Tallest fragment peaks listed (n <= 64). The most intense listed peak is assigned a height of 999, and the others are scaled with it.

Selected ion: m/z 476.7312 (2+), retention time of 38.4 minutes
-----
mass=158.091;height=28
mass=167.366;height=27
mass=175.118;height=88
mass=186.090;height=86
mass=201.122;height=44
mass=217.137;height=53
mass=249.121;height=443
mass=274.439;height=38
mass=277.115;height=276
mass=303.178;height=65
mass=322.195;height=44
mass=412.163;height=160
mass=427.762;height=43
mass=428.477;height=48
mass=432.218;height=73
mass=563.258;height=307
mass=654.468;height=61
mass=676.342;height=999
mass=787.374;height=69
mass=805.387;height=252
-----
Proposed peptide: FELMEQR
Confidence: 0.99
Elemental formula: C41H65N11O13S
Mass error: -0.6 ppm
Bonds covered: 6 of 6
Precursor neutral mass: 951.448 Da
Annotation:
158.091 → y1-NH3
175.118 → y1
249.121 → a2
277.115 → b2
303.178 → y2
432.218 → y3
563.258 → y4
676.342 → y5
787.374 → y6-H2O
805.387 → y6

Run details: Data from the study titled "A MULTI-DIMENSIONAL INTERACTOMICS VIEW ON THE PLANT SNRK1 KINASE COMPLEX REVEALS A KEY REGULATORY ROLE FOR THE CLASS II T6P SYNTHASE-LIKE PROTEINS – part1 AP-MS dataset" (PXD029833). The sample material stems from Arabidopsis thaliana. Cleavage enzyme: trypsin.